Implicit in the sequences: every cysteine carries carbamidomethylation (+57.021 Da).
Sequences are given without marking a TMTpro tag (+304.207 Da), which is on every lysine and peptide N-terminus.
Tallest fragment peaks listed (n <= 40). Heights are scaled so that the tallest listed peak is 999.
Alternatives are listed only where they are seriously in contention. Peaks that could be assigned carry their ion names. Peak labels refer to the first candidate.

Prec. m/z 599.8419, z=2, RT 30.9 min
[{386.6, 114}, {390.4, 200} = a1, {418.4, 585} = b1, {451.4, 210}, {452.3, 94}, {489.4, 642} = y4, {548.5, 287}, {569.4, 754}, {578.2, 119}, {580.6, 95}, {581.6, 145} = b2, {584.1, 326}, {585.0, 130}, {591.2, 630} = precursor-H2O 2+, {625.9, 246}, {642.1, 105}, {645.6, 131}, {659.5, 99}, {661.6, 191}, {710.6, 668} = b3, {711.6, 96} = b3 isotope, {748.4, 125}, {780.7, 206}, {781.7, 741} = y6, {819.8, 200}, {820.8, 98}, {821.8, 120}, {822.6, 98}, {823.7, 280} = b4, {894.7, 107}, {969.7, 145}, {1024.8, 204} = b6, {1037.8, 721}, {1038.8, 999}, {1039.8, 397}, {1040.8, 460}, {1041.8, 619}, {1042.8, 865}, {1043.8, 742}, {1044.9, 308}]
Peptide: IYEISNR [95%]
Chemical formula: C47[13C]7H88N12[15N]2O16; Mass error: +1.2 ppm; Share of listed intensity explained: 32%; Bonds covered: 5 of 6; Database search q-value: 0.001; From protein: Exosome complex component 10 (EXOSC10, Q01780); Residues: 717-723; Observed mass: 1197.669 Da; Stretches of unproven order: S5-N6

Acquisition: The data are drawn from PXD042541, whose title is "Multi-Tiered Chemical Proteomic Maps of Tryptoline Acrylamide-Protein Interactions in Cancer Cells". The sample under study is from Homo sapiens. Recorded for this sample: strain: Ramos; material: cells. Cleaved with trypsin. Fragment ions were generated by CID. Fragment masses are of low resolution, good to about 0.5 m/z.